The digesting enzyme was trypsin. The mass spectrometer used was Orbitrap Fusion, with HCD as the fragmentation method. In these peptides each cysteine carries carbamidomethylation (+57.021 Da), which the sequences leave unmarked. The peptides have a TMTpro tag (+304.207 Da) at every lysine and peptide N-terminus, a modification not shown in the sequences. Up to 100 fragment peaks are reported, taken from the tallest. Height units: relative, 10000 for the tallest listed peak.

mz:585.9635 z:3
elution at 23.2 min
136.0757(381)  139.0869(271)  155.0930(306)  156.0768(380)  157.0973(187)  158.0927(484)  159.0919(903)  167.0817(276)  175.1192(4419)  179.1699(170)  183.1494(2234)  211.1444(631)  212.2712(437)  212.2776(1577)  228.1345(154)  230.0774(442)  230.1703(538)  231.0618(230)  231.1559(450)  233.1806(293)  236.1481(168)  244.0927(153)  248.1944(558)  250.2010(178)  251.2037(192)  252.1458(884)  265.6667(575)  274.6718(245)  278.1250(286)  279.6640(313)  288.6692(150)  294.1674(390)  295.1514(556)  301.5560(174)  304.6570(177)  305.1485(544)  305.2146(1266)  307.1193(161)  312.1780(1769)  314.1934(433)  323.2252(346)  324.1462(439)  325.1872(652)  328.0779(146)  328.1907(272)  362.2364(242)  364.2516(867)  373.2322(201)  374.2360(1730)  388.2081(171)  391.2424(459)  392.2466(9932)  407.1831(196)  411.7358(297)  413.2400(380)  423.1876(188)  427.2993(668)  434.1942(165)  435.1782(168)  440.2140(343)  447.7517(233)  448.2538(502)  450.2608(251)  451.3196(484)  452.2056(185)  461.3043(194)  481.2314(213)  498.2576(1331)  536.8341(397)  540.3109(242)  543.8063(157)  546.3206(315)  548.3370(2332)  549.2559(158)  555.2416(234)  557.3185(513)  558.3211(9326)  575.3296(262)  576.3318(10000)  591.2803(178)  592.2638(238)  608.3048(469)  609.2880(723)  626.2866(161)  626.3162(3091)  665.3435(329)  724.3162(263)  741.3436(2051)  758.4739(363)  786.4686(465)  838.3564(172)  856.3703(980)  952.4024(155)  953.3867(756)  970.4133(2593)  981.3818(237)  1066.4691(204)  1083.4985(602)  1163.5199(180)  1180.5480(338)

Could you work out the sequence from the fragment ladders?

Neutral mass 1754.869 Da (precursor m/z 585.9635, 3+).

From the C-terminus, the y series, with water plus one proton (19.018) as its origin:
y1 175.1192: +156.1014 = R
y2 312.1780: +137.0588 = H
y3 498.2576: +186.0796 = W
y4 626.3162: +128.0586 = Q
y5 741.3436: +115.0274 = D
y6 856.3703: +115.0267 = D
y7 970.4133: +114.0430 = N
y8 1083.4985: +113.0852 = L/I
y9 1180.5480: +97.0495 = P
Between the last y ion and the whole peptide (MH+): 575.33 = a mass that would fit D + R, after taking off the terminal +304.21

Beginning at a proton (1.007), read the b ions from the N-terminus:
b1 392.2466: +391.2393 = S with the terminal +304.21
b3 576.3318: +184.0852 = a mass that would fit P + S
b5 786.4686: +210.1368 = a mass that would fit L/I + P

Together the steps give S[184.0852]PLNDDQWHR, with each open stretch written as its mass. Read L as L or I.

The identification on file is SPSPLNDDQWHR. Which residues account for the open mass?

- PS: calculated 184.085, observed 184.0852
The peptide's calculated mass is 1754.866 Da.

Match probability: 99%
Annotation: {"175.1192": "y1", "312.1780": "y2", "498.2576": "y3", "626.3162": "y4", "741.3436": "y5", "856.3703": "y6", "970.4133": "y7", "1083.4985": "y8", "1180.5480": "y9", "392.2466": "b1", "576.3318": "b3", "786.4686": "b5", "158.0927": "y1-NH3", "294.1674": "y2-H2O", "295.1514": "y2-NH3", "481.2314": "y3-NH3", "608.3048": "y4-H2O", "609.2880": "y4-NH3", "305.1485": "y4-NH3^2", "724.3162": "y5-NH3", "838.3564": "y6-H2O", "952.4024": "y7-H2O", "953.3867": "y7-NH3", "1066.4691": "y8-NH3", "1163.5199": "y9-NH3", "558.3211": "b3-H2O", "364.2516": "a1", "461.3043": "a2", "548.3370": "a3", "758.4739": "a5", "183.1494": "int. PL-CO", "211.1444": "int. PL", "228.1345": "int. LN", "230.0774": "int. ND", "231.0618": "int. DD", "244.0927": "int. DQ", "324.1462": "int. WH", "325.1872": "int. PLN", "440.2140": "int. PLND", "452.2056": "int. QWH", "555.2416": "int. PLNDD", "159.0919": "immonium W", "305.2146": "whole tag"}